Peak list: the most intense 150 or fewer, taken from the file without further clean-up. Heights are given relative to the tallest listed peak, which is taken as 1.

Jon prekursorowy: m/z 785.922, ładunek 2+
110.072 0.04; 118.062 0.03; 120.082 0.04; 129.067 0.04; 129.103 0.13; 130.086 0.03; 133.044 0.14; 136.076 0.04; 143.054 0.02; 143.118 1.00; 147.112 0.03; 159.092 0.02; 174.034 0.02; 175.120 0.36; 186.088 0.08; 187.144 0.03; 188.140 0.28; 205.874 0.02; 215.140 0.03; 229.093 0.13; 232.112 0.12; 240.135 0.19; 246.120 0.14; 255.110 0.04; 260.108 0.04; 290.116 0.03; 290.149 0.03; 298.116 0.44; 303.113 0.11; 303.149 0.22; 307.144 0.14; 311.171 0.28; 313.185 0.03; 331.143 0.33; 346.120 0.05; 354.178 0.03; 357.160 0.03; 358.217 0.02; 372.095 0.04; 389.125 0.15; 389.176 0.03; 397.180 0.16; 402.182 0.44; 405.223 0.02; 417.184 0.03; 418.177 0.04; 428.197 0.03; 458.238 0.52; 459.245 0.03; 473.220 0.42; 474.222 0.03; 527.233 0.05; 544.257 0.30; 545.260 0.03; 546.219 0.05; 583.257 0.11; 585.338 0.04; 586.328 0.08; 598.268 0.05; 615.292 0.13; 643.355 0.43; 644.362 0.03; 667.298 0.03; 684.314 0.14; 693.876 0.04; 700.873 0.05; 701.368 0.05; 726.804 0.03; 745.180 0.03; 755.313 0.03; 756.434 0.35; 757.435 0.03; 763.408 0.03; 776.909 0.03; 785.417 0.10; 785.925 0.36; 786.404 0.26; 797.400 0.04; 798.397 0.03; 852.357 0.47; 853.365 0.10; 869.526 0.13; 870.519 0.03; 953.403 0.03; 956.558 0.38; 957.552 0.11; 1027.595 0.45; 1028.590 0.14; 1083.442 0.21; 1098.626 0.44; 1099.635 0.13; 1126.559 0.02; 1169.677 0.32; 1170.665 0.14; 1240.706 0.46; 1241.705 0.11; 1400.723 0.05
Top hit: (cam)-LC(cam)AAAASILGKPADR (fairly high, 85%); or something unlisted (very low, 15%)
Calculated monoisotopic mass: 1569.8297 Da
Bond coverage: 13 of 14
Neutral mass: 1569.829 Da
Order not shown by the fragments: P12-A13
Identified fragments:
mz,ion
133.044,imm(C(cam))
143.118,a1+
175.120,y1+
290.149,y2+
303.113,int(C(cam)AA)
303.149,a2+
331.143,b2+
402.182,b3+
458.238,y4+
459.245,y4+ iso1
473.220,b4+
474.222,b4+ iso1
544.257,b5+
545.260,b5+ iso1
585.338,y12++
586.328,y5+
615.292,b6+
643.355,y6+
644.362,y6+ iso1
684.314,b7-H2O+
700.873,y14++
701.368,y14++ iso1
756.434,y7+
757.435,y7+ iso1
785.925,prec++
797.400,b8-H2O+
798.397,b8-H2O+ iso1
869.526,y8+
956.558,y9+
1027.595,y10+
1028.590,y10+ iso1
1098.626,y11+
1099.635,y11+ iso1
1169.677,y12+
1240.706,y13+
1241.705,y13+ iso1
1400.723,y14+

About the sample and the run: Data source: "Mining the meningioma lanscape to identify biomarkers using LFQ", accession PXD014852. Source species: Homo sapiens. Proteins were digested with trypsin. Acquisition details: instrument Q Exactive, fragmentation HCD.